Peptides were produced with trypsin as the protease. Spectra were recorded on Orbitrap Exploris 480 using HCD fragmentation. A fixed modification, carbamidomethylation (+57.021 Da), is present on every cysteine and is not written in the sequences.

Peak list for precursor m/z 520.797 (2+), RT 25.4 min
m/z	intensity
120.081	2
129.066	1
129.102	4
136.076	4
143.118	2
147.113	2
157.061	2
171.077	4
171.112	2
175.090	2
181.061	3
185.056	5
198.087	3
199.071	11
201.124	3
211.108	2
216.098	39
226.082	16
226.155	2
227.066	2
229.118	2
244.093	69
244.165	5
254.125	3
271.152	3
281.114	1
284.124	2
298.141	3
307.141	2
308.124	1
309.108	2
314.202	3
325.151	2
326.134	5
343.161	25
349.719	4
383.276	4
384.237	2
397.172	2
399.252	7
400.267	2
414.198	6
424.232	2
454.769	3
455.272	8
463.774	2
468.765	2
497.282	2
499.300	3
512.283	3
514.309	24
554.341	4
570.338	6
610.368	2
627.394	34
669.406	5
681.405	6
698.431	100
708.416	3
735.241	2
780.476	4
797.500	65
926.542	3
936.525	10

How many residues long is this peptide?
Its length is 9 residues.

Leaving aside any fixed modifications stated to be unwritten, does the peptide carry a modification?
Nope.

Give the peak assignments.
ion	m/z
y1	147.113
y2	244.165
y3	400.267
y4	514.309
y5	627.394
y5(2+)	314.202
y6	698.431
y6(2+)	349.719
y7	797.500
y7(2+)	399.252
y8	926.542
y8(2+)	463.774
b2	244.093
b3	343.161
b4	414.198
y1-18	129.102
y2-18	226.155
y4-17	497.282
y5-17	610.368
y6-17	681.405
y7-17	780.476
y8-18(2+)	454.769
b2-18	226.082
b2-17	227.066
b3-18	325.151
b3-17	326.134
b4-17	397.172
a2	216.098
precursor-17(2+)	512.283
internal VA-28	143.118
internal VA	171.112
internal EV-28	201.124
internal EV-18	211.108
internal EV	229.118
internal NR	271.152
internal INR	384.237
internal AINR	455.272

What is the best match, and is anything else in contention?
1. NEVAINRPK [firm]